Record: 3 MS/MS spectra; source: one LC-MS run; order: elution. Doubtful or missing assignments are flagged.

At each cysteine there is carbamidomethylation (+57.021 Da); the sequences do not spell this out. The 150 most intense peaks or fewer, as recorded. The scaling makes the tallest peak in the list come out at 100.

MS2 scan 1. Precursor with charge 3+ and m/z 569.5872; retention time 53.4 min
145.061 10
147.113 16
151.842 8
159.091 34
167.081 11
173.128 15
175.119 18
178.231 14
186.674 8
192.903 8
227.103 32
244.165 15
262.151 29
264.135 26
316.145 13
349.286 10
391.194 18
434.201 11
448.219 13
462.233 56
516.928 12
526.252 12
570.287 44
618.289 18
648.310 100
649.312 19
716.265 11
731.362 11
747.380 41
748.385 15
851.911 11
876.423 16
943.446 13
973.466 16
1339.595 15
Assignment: STS(ph)PPPSPEVWAESR (uncertain, 50%); alternatively S(ph)TSPPPSPEVWAESR (outside chance, 20%); alternatively STSPPPS(ph)PEVWAESR (outside chance, 15%); alternatively ST(ph)SPPPSPEVWAESR (outside chance, 10%)
Fragment assignments, taking the likeliest candidate: 159.091 imm. W; 175.119 y1; 227.103 int. PE; 262.151 y2; 316.145 y5-17^2+; 391.194 y3; 462.233 y4; 648.310 y5; 649.312 y5 M+1; 716.265 b7-18; 747.380 y6; 748.385 y6 M+1; 876.423 y7; 973.466 y8

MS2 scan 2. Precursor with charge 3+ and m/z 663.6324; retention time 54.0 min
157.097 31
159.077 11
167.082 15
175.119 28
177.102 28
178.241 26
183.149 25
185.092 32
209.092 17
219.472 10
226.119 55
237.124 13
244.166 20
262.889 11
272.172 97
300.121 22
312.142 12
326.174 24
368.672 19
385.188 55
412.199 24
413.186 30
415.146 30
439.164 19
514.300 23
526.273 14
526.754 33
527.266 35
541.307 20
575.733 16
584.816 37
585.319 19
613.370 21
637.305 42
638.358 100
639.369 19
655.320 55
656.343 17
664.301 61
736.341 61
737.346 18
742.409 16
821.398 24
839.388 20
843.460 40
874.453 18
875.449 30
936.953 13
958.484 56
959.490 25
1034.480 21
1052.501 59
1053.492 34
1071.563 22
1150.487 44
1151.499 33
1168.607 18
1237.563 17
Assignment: QPGFPQPSPSDDPSLS(ph)PR (secure, 98%)
Fragment assignments: 157.097 int. PS-28; 167.082 int. PS-18; 175.119 y1; 185.092 int. PS; 209.092 b2-17; 226.119 b2; 272.172 y2; 300.121 int. PSD; 368.672 y6^2+; 412.199 b4-18; 413.186 b4-17; 415.146 int. PSDD; 439.164 y3; 526.754 y10-98^2+; 527.266 b5; 541.307 y5-98; 575.733 y10^2+; 637.305 b6-18; 638.358 y6-98; 655.320 b6; 736.341 y6; 737.346 y6 M+1; 821.398 b8-18; 839.388 b8; 1052.501 y10-98; 1150.487 y10; 1151.499 y10 M+1

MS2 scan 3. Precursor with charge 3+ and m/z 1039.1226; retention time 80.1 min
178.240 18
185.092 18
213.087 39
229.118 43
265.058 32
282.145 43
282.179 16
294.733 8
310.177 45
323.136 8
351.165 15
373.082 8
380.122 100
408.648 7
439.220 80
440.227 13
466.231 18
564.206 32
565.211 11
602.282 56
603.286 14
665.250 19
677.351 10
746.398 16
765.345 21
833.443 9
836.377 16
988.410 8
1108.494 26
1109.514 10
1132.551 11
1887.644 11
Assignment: (pyro)-QVVEYYASQGIS(ph)PGAPRPSTPAMTPSPS(ph)P (uncertain, 50%); alternatively (pyro)-QVVEYYASQGISPGAPRPST(ph)PAMTPSPS(ph)P (outside chance, 20%); alternatively (pyro)-QVVEYYASQGISPGAPRPS(ph)TPAMTPSPS(ph)P (outside chance, 10%); alternatively (pyro)-QVVEYYASQGISPGAPRPSTPAMT(ph)PSPS(ph)P (outside chance, 10%)
Fragment assignments, taking the likeliest candidate: 185.092 y2-98; 229.118 int. VE; 265.058 y2-18; 282.145 y3-98; 282.179 a3; 310.177 b3; 380.122 y3; 439.220 b4; 440.227 b4 M+1; 466.231 y5-98; 564.206 y5; 565.211 y5 M+1; 602.282 b5; 603.286 b5 M+1; 665.250 y6; 765.345 b6; 836.377 b7; 1108.494 b10

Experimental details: The sample material stems from Mus musculus. Sample conditions: strain: C57; material: sensorimotor cortex homogenate; treatment: alpha-synuclein preformed fibrils; time: 3 months post-injection; extract: phosphopeptide enrichment (PolyMAC). Proteolysis was carried out with trypsin. Spectra were recorded on Orbitrap Fusion Lumos using HCD fragmentation.